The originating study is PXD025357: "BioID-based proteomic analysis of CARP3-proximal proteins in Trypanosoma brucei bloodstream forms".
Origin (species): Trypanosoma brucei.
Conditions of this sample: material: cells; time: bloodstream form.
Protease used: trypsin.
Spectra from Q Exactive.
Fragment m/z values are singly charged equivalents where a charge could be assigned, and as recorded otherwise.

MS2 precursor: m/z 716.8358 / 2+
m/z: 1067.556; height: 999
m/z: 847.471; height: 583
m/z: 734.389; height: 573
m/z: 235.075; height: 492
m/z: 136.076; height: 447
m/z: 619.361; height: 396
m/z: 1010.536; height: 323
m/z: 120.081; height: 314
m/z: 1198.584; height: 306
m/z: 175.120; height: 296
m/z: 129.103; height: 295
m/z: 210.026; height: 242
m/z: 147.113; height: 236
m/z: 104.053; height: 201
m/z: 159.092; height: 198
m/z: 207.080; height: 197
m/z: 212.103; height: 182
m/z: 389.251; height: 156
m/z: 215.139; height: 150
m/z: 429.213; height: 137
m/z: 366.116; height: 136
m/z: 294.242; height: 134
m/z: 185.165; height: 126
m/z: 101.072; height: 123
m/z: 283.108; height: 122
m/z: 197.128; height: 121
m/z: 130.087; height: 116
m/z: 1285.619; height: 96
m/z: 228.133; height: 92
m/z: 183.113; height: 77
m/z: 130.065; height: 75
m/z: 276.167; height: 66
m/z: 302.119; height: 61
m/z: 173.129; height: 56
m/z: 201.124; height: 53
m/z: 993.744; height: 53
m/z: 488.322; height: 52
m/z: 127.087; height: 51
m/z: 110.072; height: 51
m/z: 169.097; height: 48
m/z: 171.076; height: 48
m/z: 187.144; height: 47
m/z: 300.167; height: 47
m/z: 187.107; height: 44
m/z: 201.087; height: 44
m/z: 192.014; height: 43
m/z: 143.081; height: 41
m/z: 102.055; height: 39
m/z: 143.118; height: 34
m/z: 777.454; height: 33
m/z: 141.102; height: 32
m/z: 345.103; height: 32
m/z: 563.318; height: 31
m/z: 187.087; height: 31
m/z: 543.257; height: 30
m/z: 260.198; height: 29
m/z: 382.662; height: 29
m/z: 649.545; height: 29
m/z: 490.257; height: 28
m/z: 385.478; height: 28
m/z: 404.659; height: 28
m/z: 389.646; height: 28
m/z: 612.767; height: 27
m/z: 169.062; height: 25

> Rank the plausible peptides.
M(ox)SMGYLDMVLTR
Certainty: 99%

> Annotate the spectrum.
175.120: y1
276.167: y2
389.251: y3
488.322: y4
619.361: y5
734.389: y6
847.471: y7
1010.536: y8
1067.556: y9
1285.619: y11
235.075: b2
366.116: b3
171.076: b2-CH4SO
302.119: b3-CH4SO
207.080: a2
187.144: internal-LT-CO
197.128: internal-LT-H2O
215.139: internal-LT
104.053: immonium M
136.076: immonium Y